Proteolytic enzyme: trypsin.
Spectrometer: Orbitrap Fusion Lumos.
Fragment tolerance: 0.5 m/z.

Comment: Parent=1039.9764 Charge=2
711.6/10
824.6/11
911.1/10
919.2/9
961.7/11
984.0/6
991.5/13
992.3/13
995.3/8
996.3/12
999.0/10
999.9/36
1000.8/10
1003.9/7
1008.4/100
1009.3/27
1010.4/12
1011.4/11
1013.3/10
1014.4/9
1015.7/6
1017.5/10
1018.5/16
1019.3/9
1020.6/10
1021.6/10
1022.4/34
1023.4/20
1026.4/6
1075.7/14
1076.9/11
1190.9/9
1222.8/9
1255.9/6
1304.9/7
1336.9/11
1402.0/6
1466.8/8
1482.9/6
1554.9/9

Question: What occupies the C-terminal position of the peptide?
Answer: It is arginine (R).

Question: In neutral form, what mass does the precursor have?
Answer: The value is 2077.938 Da, the product of (m/z − 1.00728) and 2.

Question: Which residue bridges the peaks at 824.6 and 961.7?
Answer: Gap: 137.1 | Match: histidine (H) | Residue mass: 137.1

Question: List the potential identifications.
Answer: LEEEIENM(ox)GGHLNAYTSR, probability 0.99

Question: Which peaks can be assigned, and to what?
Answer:
ion	m/z
y6+	711.6
y7+	824.6
y8+	961.7
y9+	1018.5
y10+	1075.7
y11+	1222.8
y12+	1336.9
y16++	919.2
b11+	1255.9
b13+	1482.9
y9+ M+1	1019.3